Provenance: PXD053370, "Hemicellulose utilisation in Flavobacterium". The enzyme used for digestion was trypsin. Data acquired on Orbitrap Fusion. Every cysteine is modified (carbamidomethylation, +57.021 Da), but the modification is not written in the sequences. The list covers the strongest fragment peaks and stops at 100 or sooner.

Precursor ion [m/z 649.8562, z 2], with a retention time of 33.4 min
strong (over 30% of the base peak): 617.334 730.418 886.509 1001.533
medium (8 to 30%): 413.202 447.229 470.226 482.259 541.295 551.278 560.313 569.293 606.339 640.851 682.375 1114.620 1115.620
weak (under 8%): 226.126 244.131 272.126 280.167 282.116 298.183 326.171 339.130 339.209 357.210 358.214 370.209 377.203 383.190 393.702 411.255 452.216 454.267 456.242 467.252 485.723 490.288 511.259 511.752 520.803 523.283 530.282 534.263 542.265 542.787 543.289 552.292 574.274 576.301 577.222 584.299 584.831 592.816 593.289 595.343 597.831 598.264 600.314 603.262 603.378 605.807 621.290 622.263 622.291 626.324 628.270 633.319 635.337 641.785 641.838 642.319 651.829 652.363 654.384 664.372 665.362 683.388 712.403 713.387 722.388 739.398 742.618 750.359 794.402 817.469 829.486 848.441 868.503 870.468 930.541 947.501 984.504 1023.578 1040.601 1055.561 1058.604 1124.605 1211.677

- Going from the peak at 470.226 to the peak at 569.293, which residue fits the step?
  Between the peaks lies a gap of 99.067, matching valine (V), for which the residue mass is 99.068.

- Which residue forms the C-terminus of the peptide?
  The residue is arginine (R).

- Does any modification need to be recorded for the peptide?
  Negative.

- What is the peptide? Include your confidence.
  {"SPIDGVIGLSNAR": 0.99}

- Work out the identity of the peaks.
  b3-H2O: 280.167
internal PID: 326.171
internal PIDG: 383.190
b4: 413.202
y4: 447.229
b5-H2O: 452.216
b5: 470.226
internal PIDGV: 482.259
a6: 541.295
y5-NH3: 543.289
b6-H2O: 551.278
y5: 560.313
b6: 569.293
internal PIDGVI: 595.343
y12-NH3++: 597.831
y6-NH3: 600.314
y12++: 606.339
y6: 617.334
precursor-H2O++: 640.851
a7: 654.384
b7: 682.375
y7-H2O: 712.403
y7-NH3: 713.387
y7: 730.418
b8: 739.398
y8: 829.486
y9-H2O: 868.503
y9: 886.509
y10-NH3: 984.504
y10: 1001.533
y11: 1114.620
y11 iso1: 1115.620
y12: 1211.677

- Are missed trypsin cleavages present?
  None.

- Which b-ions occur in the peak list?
  b4, b5, b6, b7 and b8.